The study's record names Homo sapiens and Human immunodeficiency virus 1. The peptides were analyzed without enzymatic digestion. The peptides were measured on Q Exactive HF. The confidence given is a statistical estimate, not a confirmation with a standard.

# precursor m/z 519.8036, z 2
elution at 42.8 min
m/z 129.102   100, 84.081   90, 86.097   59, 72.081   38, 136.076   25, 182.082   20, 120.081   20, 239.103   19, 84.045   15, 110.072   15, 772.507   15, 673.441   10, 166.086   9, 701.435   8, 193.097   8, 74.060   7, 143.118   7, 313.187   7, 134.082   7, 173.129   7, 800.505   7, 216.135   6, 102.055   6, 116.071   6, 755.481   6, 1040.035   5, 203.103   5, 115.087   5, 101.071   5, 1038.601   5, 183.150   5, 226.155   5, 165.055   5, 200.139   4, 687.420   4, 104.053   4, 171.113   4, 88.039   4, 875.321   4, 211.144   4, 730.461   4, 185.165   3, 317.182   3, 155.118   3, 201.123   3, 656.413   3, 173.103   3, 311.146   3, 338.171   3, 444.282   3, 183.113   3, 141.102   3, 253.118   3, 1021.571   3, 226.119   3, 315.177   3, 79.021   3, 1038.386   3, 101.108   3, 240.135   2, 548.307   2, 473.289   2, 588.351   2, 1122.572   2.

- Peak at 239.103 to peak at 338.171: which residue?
  Spacing 99.068 -> valine (V), residue mass 99.068.

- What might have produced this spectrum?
  KAKYPIVGY [0.99]

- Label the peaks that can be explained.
  72.081	V immonium
84.081	K-NH3 immonium
86.097	L/I immonium
101.108	a1
136.076	Y immonium
182.082	y1
183.113	b2-NH3
200.139	b2
239.103	y2
338.171	y3
473.289	b4-H2O
548.307	y5
588.351	b5
673.441	a6
701.435	b6
772.507	a7
800.505	b7
1038.601	prec

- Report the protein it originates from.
  Neudesin (NENF, Q9UMX5, Homo sapiens), residues 134 to 142.

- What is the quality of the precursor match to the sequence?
  Theoretical m/z 519.8028; mass error +1.6 ppm.